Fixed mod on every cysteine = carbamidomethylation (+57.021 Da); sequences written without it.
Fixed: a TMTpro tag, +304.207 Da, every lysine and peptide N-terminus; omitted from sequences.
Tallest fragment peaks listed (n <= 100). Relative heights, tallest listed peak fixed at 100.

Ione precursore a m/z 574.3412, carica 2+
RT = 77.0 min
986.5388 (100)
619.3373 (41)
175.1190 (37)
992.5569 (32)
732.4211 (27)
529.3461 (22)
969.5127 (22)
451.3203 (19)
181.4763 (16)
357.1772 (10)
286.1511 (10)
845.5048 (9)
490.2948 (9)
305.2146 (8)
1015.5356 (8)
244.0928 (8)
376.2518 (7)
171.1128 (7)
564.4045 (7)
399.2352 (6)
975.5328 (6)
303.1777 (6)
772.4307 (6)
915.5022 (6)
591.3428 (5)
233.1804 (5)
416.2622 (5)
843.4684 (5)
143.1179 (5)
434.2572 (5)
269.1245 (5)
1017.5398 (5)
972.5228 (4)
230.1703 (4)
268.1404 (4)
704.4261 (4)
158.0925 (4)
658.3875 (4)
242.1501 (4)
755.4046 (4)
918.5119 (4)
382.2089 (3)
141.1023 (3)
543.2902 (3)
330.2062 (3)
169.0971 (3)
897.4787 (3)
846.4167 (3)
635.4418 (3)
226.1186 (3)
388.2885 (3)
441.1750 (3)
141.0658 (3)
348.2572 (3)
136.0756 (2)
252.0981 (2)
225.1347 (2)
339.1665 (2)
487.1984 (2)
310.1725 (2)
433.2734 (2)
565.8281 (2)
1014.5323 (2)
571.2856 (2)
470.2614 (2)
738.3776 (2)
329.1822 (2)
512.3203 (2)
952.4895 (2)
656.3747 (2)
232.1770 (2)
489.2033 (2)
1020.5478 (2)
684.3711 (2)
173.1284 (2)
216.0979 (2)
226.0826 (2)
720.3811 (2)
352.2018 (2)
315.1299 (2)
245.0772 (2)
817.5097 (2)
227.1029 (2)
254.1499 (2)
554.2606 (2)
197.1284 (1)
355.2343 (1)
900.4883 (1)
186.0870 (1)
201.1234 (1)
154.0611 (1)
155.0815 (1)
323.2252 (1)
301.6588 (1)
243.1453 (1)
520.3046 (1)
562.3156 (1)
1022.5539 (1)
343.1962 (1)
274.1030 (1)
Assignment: ANELLQR [0.50]; alternatively ANEILQR [0.50]
These differ only by I and L, which have the same mass.
Neutral mass: 1146.668 Da
Explained peaks for the leading candidate: 158.0925 y1-NH3, 175.1190 y1, 286.1511 y2-NH3, 303.1777 y2, 305.2146 tag ion, 339.1665 int. NEL-H2O, 348.2572 a1, 355.2343 int. LLQ, 357.1772 int. NEL, 376.2518 b1, 399.2352 y3-NH3, 416.2622 y3, 470.2614 int. NELL, 490.2948 b2, 512.3203 y4-NH3, 529.3461 y4, 565.8281 parent-NH3²⁺, 591.3428 a3, 619.3373 b3, 658.3875 y5, 704.4261 a4, 732.4211 b4, 755.4046 y6-NH3, 772.4307 y6, 817.5097 a5, 845.5048 b5

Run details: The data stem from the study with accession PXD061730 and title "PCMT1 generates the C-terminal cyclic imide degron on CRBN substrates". The study's record names Homo sapiens and Mus musculus. Protein cleavage by trypsin. MS/MS on Orbitrap Eclipse, fragmentation by HCD.